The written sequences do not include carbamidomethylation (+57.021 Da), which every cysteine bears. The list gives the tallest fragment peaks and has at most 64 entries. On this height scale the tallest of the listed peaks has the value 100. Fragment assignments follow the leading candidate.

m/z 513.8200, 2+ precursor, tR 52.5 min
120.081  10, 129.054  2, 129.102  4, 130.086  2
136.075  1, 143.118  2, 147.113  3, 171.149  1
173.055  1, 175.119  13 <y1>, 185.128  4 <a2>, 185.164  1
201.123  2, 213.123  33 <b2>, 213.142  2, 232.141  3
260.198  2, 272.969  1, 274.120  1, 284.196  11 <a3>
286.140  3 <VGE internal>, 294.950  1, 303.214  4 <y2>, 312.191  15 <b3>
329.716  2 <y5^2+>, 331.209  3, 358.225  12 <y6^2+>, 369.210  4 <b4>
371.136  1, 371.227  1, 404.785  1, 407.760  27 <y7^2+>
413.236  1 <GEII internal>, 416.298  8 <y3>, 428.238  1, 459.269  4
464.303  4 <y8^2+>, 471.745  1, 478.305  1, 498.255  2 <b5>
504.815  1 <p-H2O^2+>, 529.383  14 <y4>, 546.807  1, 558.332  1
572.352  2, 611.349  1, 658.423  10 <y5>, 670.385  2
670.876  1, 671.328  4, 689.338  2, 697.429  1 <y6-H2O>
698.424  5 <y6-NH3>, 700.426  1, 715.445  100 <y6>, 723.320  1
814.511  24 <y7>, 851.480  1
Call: [Acetyl]-GLVGEIIKR
Estimated probability: 99%
Theoretical neutral mass: 1025.6233 Da | Precursor error: +2.1 ppm | Residues whose order the peaks leave open: none

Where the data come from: Organism of origin: Homo sapiens. Enzymatic digestion was performed using trypsin. Fragmentation used: HCD.